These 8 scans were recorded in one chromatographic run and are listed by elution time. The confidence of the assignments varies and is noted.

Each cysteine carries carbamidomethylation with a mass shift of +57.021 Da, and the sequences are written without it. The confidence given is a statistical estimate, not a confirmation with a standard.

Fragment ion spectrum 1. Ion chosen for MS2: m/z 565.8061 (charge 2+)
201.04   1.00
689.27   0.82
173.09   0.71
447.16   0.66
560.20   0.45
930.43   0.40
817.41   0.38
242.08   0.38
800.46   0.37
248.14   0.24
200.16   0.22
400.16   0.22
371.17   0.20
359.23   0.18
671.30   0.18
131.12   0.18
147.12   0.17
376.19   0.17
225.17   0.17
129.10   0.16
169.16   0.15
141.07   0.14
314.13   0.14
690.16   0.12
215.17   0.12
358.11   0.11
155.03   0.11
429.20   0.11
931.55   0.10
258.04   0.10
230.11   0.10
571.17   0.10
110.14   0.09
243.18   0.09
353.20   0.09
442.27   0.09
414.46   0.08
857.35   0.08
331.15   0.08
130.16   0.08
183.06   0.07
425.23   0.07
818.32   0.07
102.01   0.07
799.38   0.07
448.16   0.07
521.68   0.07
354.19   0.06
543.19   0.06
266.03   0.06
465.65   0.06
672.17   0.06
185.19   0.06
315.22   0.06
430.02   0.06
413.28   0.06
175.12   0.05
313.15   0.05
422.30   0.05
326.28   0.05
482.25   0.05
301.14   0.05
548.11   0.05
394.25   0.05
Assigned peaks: {"y1 +K": 147.12, "y6": 689.27, "b2 +KL": 242.08, "b3 +A": 313.15, "b4 +E": 442.27, "y1-H2O": 129.10, "y3-NH3": 358.11, "y6-H2O": 671.30, "b2-NH3": 225.17, "b4-NH3": 425.23, "y6 M+1": 690.16}
Top hit: KLAEAQDDLK
ID confidence: 50%
Other candidates: none

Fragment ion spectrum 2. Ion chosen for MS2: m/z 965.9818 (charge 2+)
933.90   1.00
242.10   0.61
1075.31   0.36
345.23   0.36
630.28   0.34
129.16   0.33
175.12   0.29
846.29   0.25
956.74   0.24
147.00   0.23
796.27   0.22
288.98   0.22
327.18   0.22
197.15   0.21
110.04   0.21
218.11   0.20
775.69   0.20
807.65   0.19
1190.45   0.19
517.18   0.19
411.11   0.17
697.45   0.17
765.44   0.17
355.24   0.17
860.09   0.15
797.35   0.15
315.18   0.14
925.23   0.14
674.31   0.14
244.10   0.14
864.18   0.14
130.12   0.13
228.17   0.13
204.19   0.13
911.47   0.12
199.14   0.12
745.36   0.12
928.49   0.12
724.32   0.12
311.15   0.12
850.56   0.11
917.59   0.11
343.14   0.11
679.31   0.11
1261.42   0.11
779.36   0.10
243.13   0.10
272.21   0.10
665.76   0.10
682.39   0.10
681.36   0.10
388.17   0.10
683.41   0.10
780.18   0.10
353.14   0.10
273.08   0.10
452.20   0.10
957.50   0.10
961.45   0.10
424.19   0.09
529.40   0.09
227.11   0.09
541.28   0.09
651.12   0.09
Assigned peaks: {"y1 +R": 175.12, "y3 +AV": 345.23, "y12": 1190.45, "b2 +AG": 129.16, "b3 +L": 242.10, "b4 +I": 355.24, "b5-NH3": 452.20, "b9-NH3": 724.32, "y3-H2O or a4": 327.18}
Top hit: AGLINSGGAAGGETDLSDAVR
ID confidence: 90%
Other candidates: none
Calculated monoisotopic mass: 1929.9392 Da
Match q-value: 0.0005

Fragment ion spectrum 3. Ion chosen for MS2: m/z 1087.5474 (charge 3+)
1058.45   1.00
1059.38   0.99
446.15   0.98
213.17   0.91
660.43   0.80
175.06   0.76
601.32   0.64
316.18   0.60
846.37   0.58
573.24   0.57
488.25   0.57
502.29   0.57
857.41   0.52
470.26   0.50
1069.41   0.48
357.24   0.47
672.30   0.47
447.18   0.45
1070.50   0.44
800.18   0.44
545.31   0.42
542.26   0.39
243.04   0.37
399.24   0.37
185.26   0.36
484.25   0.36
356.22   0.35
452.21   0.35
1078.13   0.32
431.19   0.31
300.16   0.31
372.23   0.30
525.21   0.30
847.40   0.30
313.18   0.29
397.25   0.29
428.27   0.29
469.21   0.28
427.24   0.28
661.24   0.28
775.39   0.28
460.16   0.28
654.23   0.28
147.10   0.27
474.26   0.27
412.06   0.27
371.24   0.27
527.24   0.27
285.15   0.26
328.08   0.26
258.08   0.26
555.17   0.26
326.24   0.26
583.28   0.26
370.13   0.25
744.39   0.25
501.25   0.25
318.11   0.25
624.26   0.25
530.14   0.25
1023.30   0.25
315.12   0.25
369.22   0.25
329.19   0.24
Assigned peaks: {"y1 +K": 147.10, "y4 +NNA": 446.15, "y6 +VD": 660.43, "y20++": 1069.41, "b4": 399.24, "b5 +Q": 527.24, "y3-NH3": 315.12, "y4-H2O": 428.27, "a3": 258.08, "a4": 371.24, "y6 M+1": 661.24}
Top hit: VGELQAQALVDKVPEGNYFLMGGSPVDNNAK
ID confidence: 45%
Other candidates: VTERNGSVVGAVQVDDADQIMMITDAGTLVR 10%

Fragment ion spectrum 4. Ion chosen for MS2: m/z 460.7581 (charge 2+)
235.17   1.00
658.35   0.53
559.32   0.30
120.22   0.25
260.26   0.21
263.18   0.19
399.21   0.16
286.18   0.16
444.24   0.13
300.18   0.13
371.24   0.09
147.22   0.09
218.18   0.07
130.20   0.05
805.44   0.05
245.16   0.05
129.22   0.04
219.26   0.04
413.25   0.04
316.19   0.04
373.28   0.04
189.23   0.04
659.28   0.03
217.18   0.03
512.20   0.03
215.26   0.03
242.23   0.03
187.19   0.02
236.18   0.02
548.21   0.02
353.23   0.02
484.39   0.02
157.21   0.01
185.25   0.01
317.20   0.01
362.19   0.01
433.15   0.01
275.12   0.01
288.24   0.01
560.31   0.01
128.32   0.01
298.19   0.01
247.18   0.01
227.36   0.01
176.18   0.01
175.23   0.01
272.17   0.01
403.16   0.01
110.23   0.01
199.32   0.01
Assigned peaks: {"y1 +K": 147.22, "y2 +I": 260.26, "y7": 805.44, "b3 +DLG": 286.18, "y1-H2O": 129.22, "y1-NH3": 130.20, "y2-H2O": 242.23, "imm F": 120.22}
Top hit: DLGFEVIK
ID confidence: 45%
Other candidates: none

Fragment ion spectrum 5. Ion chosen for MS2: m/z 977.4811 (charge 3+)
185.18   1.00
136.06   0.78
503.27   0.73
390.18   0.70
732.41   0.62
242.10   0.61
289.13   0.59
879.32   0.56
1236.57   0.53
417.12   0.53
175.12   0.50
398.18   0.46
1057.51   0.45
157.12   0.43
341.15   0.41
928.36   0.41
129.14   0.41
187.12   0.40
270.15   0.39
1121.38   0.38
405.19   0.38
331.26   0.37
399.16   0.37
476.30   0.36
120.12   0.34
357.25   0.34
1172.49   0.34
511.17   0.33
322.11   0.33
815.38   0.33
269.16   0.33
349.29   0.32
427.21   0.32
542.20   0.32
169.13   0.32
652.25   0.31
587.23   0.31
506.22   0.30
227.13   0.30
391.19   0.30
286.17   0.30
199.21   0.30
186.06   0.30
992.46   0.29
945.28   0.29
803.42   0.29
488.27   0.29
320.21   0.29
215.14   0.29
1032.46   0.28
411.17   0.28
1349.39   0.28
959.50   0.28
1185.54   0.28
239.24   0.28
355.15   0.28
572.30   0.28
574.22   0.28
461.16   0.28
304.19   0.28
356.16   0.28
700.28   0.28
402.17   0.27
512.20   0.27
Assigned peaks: {"y1 +R": 175.12, "b10": 959.50, "b16++": 815.38, "b17++ +Q": 879.32, "b22++": 1172.49, "b23++ +E": 1236.57, "y1-H2O": 157.12, "y2-H2O": 304.19, "b12-NH3": 1185.54, "y2 or a3": 322.11, "imm F": 120.12}
Top hit: DSM[Oxidation]GGIDVPADKLWGAQTQRSLEHFR
ID confidence: 40%
Other candidates: none

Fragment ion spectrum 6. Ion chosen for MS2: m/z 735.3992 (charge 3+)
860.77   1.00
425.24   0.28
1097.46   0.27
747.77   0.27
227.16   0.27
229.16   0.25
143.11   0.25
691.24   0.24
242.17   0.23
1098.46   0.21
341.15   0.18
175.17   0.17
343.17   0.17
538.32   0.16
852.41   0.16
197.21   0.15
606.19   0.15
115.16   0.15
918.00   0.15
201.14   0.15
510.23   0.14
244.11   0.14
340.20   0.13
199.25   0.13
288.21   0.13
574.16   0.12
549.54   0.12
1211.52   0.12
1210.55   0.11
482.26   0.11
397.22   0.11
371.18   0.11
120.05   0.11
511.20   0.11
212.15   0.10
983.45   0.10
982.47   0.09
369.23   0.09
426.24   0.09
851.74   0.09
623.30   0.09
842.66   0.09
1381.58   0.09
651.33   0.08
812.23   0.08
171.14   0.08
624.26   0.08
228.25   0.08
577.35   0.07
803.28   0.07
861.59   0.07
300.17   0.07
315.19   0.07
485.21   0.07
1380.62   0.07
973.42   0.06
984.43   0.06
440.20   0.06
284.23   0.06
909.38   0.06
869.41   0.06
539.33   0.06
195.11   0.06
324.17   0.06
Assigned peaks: -
Top hit: no confident match

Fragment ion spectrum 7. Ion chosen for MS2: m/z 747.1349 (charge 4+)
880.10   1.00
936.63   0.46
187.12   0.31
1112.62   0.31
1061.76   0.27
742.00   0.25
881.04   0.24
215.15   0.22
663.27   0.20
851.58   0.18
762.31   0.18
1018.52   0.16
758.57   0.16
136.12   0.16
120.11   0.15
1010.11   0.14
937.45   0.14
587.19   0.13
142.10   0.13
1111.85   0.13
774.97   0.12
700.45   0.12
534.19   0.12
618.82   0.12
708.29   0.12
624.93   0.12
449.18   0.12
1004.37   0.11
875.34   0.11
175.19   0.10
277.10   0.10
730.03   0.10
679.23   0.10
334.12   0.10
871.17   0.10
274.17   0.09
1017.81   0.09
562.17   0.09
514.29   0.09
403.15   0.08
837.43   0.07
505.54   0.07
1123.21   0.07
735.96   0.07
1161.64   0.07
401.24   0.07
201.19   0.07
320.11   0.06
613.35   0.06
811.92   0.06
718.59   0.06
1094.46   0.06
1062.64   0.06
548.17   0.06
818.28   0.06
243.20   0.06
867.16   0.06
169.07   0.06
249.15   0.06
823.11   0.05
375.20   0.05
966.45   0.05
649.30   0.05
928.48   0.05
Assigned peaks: {"y1 +R": 175.19, "y19++": 1112.62, "b2 +SV": 187.12, "b3 +F": 334.12, "b4 +D": 449.18, "b5 +V": 548.17, "b6 +D": 663.27, "b7 +V": 762.31, "b2-H2O": 169.07, "b9-NH3": 1004.37, "b21-H2O++": 1161.64, "imm F": 120.11}
Top hit: SVFDVDVQMSVNPLTGKPFFMPFRAR
ID confidence: 70%
Other candidates: none

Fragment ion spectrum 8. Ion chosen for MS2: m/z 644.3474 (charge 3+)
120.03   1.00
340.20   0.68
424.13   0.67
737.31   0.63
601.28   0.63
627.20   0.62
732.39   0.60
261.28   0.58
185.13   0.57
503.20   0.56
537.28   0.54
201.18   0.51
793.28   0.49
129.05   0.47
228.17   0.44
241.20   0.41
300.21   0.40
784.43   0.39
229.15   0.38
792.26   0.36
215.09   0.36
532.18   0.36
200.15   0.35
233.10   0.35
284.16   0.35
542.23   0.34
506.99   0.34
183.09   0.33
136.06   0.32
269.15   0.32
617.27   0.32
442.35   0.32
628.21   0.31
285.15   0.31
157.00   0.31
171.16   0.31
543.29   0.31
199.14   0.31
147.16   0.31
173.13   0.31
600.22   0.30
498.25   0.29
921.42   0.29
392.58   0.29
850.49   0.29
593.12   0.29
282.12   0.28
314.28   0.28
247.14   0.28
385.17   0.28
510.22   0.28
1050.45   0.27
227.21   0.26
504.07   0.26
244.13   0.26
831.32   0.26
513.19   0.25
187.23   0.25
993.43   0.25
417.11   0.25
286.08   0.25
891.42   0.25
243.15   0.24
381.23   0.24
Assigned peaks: {"y6": 792.26, "y7 +V": 891.42, "b2 +LA": 185.13, "b3 +V": 284.16, "b5 +LT": 498.25, "b10-H2O": 921.42, "a2 or y1-H2O": 157.00}
Top hit: LAVLTGDAVVTVSLECQR
ID confidence: 30%
Other candidates: GVLVVMNDTVLDGRDVTK 25%

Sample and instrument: Proteins were cut into peptides with trypsin. Instrument of acquisition: Orbitrap Fusion Lumos. Fragments were measured at unit resolution, so match them within 0.5 m/z.